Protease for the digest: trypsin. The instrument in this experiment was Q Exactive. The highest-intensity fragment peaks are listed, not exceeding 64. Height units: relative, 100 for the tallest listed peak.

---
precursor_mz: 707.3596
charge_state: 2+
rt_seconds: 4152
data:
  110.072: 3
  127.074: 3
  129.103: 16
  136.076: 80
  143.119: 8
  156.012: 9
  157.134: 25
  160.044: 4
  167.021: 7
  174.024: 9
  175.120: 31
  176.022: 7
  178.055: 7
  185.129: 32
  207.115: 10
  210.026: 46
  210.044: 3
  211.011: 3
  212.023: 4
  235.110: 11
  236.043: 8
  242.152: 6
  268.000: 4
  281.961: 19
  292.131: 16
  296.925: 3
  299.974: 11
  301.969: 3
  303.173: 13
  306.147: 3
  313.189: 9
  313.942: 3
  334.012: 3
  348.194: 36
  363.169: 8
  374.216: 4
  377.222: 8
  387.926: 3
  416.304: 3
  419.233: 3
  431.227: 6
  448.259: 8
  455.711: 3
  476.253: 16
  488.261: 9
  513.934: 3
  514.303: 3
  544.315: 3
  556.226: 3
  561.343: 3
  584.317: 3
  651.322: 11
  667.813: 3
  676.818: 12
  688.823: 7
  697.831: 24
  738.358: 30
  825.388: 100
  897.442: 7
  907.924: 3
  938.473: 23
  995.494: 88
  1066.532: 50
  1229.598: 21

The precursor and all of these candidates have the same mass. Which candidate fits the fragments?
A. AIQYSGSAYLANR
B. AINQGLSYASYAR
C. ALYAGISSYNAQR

C, i.e. ALYAGISSYNAQR. Ion types: b and y; matched: 6 for A, 3 for B and 14 for C.

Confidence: very high
Assignments: imm. Y (136.076); a2 (157.134); y1 (175.120); b2 (185.129); YA-CO internal (207.115); YA internal (235.110); AGI internal (242.152); YAG internal (292.131); b3 (348.194); y3 (374.216); b4 (419.233); a5 (448.259); b5 (476.253); y4 (488.261); y5 (651.322); y6 (738.358); y7 (825.388); y8 (938.473); y9 (995.494); y10 (1066.532); y11 (1229.598)